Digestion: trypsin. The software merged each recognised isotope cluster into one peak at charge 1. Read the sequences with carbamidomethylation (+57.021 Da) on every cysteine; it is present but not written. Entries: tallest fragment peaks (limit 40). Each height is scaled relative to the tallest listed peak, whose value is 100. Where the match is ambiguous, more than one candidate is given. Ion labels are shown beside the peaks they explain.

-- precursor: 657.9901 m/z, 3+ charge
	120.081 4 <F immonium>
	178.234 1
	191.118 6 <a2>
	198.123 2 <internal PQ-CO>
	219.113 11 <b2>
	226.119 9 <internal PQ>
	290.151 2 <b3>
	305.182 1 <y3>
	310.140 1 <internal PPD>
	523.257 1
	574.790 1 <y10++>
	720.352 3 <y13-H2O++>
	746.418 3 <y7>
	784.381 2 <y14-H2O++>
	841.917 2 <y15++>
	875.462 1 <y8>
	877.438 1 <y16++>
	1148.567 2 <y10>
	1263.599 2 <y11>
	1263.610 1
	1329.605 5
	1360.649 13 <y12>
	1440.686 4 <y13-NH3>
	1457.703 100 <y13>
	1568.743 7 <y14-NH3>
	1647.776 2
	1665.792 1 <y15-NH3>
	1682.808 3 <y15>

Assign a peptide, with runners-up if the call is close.
FAAPQPPDSWEGIRDGTK (almost certain, 99%)

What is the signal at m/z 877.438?
It is y16++ at m/z 877.438: the last 16 residues (APQPPDSWEGIRDGTK), charge 2+.